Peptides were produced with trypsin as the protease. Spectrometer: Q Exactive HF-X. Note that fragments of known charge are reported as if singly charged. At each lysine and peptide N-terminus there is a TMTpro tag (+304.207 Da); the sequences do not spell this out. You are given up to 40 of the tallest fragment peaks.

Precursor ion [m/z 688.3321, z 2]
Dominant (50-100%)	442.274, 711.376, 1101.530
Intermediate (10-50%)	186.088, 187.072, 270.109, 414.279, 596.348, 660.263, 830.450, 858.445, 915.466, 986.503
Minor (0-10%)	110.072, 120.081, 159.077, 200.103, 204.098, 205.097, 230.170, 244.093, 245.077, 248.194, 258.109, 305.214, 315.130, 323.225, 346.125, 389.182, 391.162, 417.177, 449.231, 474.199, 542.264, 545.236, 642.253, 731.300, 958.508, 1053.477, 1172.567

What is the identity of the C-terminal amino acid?
G, glycine.

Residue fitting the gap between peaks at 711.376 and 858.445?
The gap amounts to 147.069; the matching residue is phenylalanine (F) at residue mass 147.068.

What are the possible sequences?
HPGDFGADAQG
Certainty: very high

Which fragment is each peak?
204.098	y2
442.274	b1
596.348	b3
711.376	b4
858.445	b5
915.466	b6
986.503	b7
1101.530	b8
1172.567	b9
186.088	y2-H2O
187.072	y2-NH3
258.109	y3-NH3
449.231	b6-H2O²⁺
542.264	b8-H2O²⁺
414.279	a1
830.450	a5
958.508	a7
200.103	AQ internal
205.097	FG internal
244.093	GAD internal
270.109	PGD internal
315.130	DAQ internal
391.162	DFGA internal
417.177	PGDF internal
474.199	PGDFG internal
545.236	PGDFGA internal
110.072	imm. H
120.081	imm. F
305.214	tag ion